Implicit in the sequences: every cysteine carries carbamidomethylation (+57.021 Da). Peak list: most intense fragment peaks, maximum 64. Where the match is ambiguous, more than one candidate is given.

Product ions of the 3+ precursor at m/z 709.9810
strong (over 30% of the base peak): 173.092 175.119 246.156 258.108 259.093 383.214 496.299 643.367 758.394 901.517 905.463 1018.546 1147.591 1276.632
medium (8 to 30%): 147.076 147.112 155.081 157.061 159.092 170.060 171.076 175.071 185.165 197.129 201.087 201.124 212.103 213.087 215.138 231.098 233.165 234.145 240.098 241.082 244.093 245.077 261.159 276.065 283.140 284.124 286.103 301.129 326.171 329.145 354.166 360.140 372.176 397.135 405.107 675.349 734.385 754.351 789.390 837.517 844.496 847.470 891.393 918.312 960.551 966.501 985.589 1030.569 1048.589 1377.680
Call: SSTAEDCTEELFDFLHAR 0.99
Modified residues: only the fixed ones | Formula: C90H134N24O34S | Mass error: -0.2 ppm | Backbone bonds with an ion: 13 of 17 | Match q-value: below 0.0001 | Neutral mass: 2126.921 Da
Marked peaks: 175.119: y(1), 246.156: y(2), 383.214: y(3), 496.299: y(4), 643.367: y(5), 758.394: y(6), 905.463: y(7), 1018.546: y(8), 1147.591: y(9), 1276.632: y(10), 1377.680: y(11), 891.393: y(14)++, 175.071: b(2), 157.061: b(2)-H2O, 258.108: b(3)-H2O, 329.145: b(4)-H2O, 147.076: a(2), 155.081: int TA-H2O, 173.092: int TA, 201.087: int AE, 213.087: int TE-H2O, 231.098: int TE, 233.165: int LF-CO, 241.082: int EE-H2O, 245.077: int ED, 259.093: int EE, 261.159: int LF, 276.065: int DC, 354.166: int EEL-H2O, 360.140: int TEE, 372.176: int EEL, 405.107: int EDC

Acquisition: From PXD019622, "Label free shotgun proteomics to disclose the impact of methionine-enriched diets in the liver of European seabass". This one is from Dicentrarchus labrax. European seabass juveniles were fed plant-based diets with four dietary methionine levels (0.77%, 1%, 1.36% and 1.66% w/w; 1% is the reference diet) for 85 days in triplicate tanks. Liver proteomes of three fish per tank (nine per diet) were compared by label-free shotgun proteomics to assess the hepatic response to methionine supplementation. Sample details: material: liver; time: 85 days of feeding. The enzyme used for digestion was trypsin. Tandem mass spectra were obtained on Q Exactive.